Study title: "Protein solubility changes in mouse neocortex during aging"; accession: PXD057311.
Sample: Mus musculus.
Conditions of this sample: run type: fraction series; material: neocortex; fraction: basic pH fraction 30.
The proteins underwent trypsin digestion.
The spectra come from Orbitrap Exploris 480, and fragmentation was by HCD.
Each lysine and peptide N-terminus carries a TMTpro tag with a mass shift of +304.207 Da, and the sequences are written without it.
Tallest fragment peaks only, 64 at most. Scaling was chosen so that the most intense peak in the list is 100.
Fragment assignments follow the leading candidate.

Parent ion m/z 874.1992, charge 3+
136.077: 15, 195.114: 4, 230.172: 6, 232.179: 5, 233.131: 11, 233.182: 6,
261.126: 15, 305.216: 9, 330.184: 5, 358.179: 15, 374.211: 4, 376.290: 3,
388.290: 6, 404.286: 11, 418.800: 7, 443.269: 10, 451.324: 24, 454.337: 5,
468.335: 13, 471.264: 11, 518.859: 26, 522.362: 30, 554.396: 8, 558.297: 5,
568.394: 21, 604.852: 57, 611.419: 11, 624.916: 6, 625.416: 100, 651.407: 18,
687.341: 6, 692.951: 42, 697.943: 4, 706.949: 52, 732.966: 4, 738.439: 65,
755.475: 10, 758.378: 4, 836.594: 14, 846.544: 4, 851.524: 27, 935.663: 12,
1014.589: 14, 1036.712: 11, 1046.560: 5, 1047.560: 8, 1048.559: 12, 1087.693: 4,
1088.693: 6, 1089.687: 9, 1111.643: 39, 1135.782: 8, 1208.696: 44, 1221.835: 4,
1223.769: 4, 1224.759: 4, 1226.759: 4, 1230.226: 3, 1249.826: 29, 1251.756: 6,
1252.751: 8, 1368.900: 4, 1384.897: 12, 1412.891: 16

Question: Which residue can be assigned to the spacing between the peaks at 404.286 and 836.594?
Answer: The distance between the peaks is 432.308, which fits the residue mass of lysine (K) with a TMTpro tag, 432.302.

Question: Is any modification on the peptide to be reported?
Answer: No modifications to list.

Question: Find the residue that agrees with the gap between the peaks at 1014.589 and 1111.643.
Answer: A difference of 97.054 is observed; it matches proline (P), residue mass 97.053.

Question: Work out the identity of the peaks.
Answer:
| m/z | ion |
|---|---|
| 451.324 | y1 +K |
| 522.362 | y2 +A |
| 651.407 | y3 +E |
| 738.439 | y4 +S |
| 851.524 | y5 +I |
| 1014.589 | y6 +Y |
| 1111.643 | y7 +P |
| 1208.696 | y8 +P |
| 604.852 | y8²⁺ |
| 404.286 | b1 +V |
| 836.594 | b2 +K |
| 418.800 | b2²⁺ |
| 935.663 | b3 +V |
| 468.335 | b3²⁺ |
| 1036.712 | b4 +T |
| 518.859 | b4²⁺ |
| 1135.782 | b5 +V |
| 568.394 | b5²⁺ |
| 1249.826 | b6 +N |
| 625.416 | b6²⁺ |
| 1412.891 | b7 +Y |
| 706.949 | b7²⁺ |
| 755.475 | b8²⁺ +P |
| 697.943 | b7-H2O²⁺ |
| 376.290 | a1 |
| 1221.835 | a6 |
| 1384.897 | a7 |
| 195.114 | int. PP |
| 233.131 | int. YP-CO |
| 261.126 | int. YP |
| 358.179 | int. YPP |
| 374.211 | int. PYI |
| 471.264 | int. PPYI |
| 558.297 | int. PPYIS |
| 687.341 | int. PPYISE |
| 136.077 | Y immonium |
| 305.216 | tag ion |

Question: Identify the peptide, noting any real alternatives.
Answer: VKVTVNYPPYISEAK, probability 0.99